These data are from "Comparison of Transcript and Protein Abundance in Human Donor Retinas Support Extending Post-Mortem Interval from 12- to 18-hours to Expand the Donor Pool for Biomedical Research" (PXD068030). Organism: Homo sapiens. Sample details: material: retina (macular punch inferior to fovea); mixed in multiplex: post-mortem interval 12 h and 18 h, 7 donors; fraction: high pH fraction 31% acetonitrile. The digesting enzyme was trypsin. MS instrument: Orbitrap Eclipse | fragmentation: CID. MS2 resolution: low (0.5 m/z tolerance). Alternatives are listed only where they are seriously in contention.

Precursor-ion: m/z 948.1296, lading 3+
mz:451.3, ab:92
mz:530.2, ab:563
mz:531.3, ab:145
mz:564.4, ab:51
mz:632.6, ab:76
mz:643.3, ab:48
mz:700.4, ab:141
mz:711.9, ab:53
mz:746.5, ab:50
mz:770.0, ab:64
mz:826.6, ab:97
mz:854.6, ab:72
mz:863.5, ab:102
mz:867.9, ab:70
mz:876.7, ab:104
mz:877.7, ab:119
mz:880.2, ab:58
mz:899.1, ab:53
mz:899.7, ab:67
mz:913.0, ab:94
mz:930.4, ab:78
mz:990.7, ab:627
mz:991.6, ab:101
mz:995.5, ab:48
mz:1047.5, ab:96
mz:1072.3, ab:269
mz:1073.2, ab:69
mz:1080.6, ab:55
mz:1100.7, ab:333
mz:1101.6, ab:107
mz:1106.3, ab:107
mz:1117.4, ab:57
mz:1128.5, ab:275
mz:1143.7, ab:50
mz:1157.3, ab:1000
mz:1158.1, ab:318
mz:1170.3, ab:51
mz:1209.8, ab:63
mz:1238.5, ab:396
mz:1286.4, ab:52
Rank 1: (tmtpro)-EEAC(cam)NMAWELLTQVYGIPEER [weak]
Precursor neutral mass: 2841.367 Da
Fragment annotation:
530.2  y4
643.3  y5
700.4  y6
863.5  y7
770.0  b10++
826.6  b11++
876.7  b12++
990.7  b14++
1072.3  b15++
1100.7  b16++
1157.3  b17++
867.9  b12-H2O++
531.3  y4 M+1